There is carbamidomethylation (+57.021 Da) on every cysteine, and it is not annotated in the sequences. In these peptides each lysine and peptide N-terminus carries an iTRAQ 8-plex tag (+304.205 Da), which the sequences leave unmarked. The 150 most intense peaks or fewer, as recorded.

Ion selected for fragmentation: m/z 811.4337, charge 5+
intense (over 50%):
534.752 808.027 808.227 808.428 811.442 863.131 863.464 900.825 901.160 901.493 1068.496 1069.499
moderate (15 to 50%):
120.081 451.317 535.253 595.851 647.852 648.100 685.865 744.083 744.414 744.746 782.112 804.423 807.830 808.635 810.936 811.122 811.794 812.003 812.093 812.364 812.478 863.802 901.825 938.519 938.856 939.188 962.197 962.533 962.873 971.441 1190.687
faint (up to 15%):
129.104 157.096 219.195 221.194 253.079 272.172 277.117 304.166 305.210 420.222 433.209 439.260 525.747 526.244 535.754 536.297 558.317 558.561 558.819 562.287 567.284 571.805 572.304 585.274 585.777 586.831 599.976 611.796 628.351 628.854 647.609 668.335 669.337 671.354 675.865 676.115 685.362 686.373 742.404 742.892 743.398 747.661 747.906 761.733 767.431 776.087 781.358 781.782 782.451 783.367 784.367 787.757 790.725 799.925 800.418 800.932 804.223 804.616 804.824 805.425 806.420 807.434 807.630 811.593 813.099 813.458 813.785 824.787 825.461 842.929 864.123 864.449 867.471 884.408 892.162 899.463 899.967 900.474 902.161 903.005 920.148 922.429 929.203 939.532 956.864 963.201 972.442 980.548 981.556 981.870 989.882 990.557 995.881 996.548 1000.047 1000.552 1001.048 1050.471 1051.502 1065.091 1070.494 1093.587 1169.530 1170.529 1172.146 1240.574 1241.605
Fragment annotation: 901.160 (b19 3+ isotope), 1068.496 (y10), 863.464 (b18 3+ isotope), 808.428 (prec-NH3 5+ 2nd isotope), 808.227 (prec-NH3 5+ isotope), 901.493 (b19 3+ 2nd isotope), 808.027 (prec-NH3 5+), 534.752 (y10 2+), 900.825 (b19 3+), 1069.499 (y10 isotope), 863.131 (b18 3+), 863.802 (b18 3+ 2nd isotope), 938.856 (b20 3+ isotope), 535.253 (y10 2+ isotope), 807.830 (prec-H2O 5+), 744.414 (b15 3+ isotope), 938.519 (b20 3+), 901.825 (b19 3+ 3rd isotope), 962.533 (b21 3+ isotope), 744.083 (b15 3+), 939.188 (b20 3+ 2nd isotope), 744.746 (b15 3+ 2nd isotope), 808.635 (prec-NH3 5+ 3rd isotope), 962.197 (b21 3+), 971.441 (y9), 962.873 (b21 3+ 2nd isotope), 685.865 (b10 2+), 782.112 (b16 3+ isotope), 535.754 (y10 2+ 2nd isotope), 1070.494 (y10 2nd isotope), 824.787 (b17 3+), 628.351 (b9 2+), 995.881 (b22 3+), 525.747 (y10-H2O 2+), 585.274 (y11 2+), 668.335 (y6), 884.408 (y8), 972.442 (y9 isotope), 1050.471 (y10-H2O), 628.854 (b9 2+ isotope), 585.777 (y11 2+ isotope), 783.367 (y7), 742.404 (b11 2+), 799.925 (b12 2+), 1170.529 (y11 isotope), 781.782 (b16 3+), 1240.574 (y12), 1169.530 (y11), 567.284 (y5), 900.474 (b14 2+ 2nd isotope), 611.796 (y12-H2O 2+), 686.373 (b10 2+ isotope), 571.805 (b8 2+), 899.967 (b14 2+ isotope), 305.210 (tag ion), 782.451 (b16 3+ 2nd isotope), 536.297 (b7 2+), 899.463 (b14 2+), 784.367 (y7 isotope), 420.222 (y4), 963.201 (b21 3+ 3rd isotope), 572.304 (b8 2+ isotope), 669.337 (y6 isotope), 1172.146 (b16 2+), 526.244 (y10-H2O 2+ isotope)
First choice: TVVTDHNAIDLDQAKIEDLLATPSTDTFSSAR - 0.99
Modifications: only the fixed ones
Elemental formula: C161[13C]14H286N46[15N]2O61
Monoisotopic mass: 4052.1163 Da
Bond coverage: 21 of 31
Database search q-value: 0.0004
Measured neutral mass: 4052.132 Da

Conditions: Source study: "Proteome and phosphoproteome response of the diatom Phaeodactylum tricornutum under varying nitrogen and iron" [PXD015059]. The analysed material came from Phaeodactylum tricornutum. The sample: material: cells. Proteins were digested with trypsin. Instrument for these spectra: LTQ Orbitrap Velos.